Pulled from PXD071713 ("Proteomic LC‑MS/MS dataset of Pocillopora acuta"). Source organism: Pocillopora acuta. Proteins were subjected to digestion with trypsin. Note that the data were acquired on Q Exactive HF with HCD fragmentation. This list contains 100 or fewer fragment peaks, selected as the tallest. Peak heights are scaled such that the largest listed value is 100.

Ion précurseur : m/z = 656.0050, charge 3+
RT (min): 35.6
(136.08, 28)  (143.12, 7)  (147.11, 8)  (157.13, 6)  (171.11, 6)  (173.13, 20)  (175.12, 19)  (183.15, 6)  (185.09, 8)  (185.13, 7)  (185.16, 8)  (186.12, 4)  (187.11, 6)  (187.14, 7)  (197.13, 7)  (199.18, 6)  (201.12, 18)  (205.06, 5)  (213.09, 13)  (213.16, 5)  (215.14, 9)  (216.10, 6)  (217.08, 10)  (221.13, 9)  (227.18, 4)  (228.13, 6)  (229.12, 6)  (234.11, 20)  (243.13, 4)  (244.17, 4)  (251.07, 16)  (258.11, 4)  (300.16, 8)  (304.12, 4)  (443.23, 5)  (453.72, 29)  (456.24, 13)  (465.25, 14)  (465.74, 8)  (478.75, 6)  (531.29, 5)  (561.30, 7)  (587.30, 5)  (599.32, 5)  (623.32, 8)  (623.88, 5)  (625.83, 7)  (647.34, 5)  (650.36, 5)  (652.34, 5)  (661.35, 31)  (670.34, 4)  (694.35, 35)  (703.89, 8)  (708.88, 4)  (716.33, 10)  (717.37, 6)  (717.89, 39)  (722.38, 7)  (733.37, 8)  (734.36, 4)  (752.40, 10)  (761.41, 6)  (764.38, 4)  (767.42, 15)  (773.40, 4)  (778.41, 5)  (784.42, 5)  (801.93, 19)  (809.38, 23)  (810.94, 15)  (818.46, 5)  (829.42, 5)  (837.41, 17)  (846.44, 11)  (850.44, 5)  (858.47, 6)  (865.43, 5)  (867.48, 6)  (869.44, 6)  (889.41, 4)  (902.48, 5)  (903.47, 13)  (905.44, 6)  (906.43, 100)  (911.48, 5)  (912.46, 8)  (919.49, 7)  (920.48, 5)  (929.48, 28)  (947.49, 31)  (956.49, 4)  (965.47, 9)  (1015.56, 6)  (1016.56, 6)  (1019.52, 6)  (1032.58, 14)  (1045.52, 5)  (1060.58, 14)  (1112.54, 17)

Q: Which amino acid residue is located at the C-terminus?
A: Residue: arginine (R).

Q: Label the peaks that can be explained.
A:
136.08 Imm-Y
175.12 y1
453.72 y7^2+
465.25 b8-H2O^2+
531.29 y4
587.30 b5-NH3
694.35 y5
716.33 b6-NH3
722.38 y12-H2O^2+
733.37 b6
809.38 y6
829.42 b7-NH3
846.44 b7
889.41 y7-NH3
906.43 y7
919.49 a8
929.48 b8-H2O
947.49 b8
1019.52 y8
1032.58 a9
1060.58 b9

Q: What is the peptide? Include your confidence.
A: QGYRVELTIPDYNLER 0.99

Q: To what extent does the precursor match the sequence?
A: Since the calculated m/z is 656.0058, the error works out to -1.2 ppm.

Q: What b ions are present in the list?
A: b6, b7, b8 and b9.

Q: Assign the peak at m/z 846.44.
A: The peak at m/z 846.44 comes from b7, that is, the first 7 residues (QGYRVEL), charge 1+.